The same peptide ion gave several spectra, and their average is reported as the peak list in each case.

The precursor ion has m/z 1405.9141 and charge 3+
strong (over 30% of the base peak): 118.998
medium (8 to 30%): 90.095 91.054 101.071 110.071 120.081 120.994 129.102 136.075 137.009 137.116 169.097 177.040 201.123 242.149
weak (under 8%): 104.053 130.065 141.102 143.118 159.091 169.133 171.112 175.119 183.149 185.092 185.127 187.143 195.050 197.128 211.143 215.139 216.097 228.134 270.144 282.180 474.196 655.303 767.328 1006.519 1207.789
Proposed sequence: DGEHQTVMMGWTGDN[+0.9840]GDPDNFFATLFSCAASEQGSNYSK, probability 0.50; DGEHQTVMMGWTGDNGDPDN[+0.9840]FFATLFSCAASEQGSNYSK, probability 0.10
Assignments under the best match:
immonium Q 101.07
immonium M 104.05
immonium H 110.07
immonium F 120.08
y1-H2O 129.10
immonium Y 136.08
immonium W 159.09
y6 655.30
b7 767.33

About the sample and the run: organism=Escherichia coli. Acquired with HCD fragmentation.